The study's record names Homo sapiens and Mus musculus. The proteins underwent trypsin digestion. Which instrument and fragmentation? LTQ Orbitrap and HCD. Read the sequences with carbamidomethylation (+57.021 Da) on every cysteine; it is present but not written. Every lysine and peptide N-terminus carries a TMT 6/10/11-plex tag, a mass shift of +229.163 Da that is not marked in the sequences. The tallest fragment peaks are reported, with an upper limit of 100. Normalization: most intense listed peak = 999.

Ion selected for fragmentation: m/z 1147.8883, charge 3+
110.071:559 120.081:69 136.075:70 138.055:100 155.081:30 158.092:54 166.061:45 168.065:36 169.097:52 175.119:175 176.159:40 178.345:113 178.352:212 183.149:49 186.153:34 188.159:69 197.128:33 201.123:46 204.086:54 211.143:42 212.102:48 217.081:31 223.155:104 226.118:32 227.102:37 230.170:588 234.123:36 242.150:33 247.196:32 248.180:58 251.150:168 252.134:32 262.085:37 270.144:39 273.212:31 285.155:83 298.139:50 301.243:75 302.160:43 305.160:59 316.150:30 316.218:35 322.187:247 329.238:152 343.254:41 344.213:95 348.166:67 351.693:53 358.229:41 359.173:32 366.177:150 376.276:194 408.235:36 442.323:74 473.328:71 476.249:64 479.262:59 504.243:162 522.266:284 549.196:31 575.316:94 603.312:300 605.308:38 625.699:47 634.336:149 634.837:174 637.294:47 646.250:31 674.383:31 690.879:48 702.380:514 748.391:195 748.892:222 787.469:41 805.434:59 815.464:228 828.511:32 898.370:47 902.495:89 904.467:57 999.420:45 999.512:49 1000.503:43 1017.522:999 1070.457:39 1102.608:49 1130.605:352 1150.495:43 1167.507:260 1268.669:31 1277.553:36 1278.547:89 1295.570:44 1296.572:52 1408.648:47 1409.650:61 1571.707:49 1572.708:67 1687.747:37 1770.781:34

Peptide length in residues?
Residue count: 27.

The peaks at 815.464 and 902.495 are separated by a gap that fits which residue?
The difference is 87.031, which corresponds to serine (S), residue mass 87.032.

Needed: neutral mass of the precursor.
The value is 3440.643 Da, the product of (m/z − 1.00728) and 3.

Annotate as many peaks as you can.
110.071 imm(H); 120.081 imm(F); 136.075 imm(Y); 158.092 y1-NH3; 169.097 internal PA; 175.119 y1; 201.123 internal LS; 217.081 internal TD; 223.155 internal IH-CO; 226.118 y3^2+; 230.170 whole tag; 242.150 internal IQ; 251.150 internal IH; 252.134 internal PAT-H2O; 262.085 internal TC; 270.144 internal PAT; 298.139 internal LSD-H2O; 305.160 y2-NH3; 316.150 internal LSD; 316.218 a1; 322.187 y2; 344.213 b1; 359.173 internal CVV; 366.177 internal DIH; 476.249 a2; 479.262 internal DIHI; 504.243 b2; 522.266 y4; 575.316 a3; 603.312 b3; 634.336 b9^2+; 634.837 b9^2+ M+1; 637.294 y5; 646.250 internal PATCTD; 674.383 a4; 690.879 b10^2+; 702.380 b4; 748.391 b11^2+; 748.892 b11^2+ M+1; 787.469 a5; 815.464 b5; 898.370 y7; 902.495 b6; 999.420 y8; 999.512 b7-H2O; 1000.503 b7-NH3; 1017.522 b7; 1070.457 y9; 1102.608 a8; 1130.605 b8; 1167.507 y10; 1277.553 y11-H2O; 1278.547 y11-NH3; 1295.570 y11; 1296.572 y11 M+1; 1408.648 y12; 1409.650 y12 M+1; 1571.707 y13; 1572.708 y13 M+1

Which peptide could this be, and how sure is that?
NCVVLSDIHIDIM[+15.9949]DYIQPATCTDAEFR
Estimated confidence: 0.90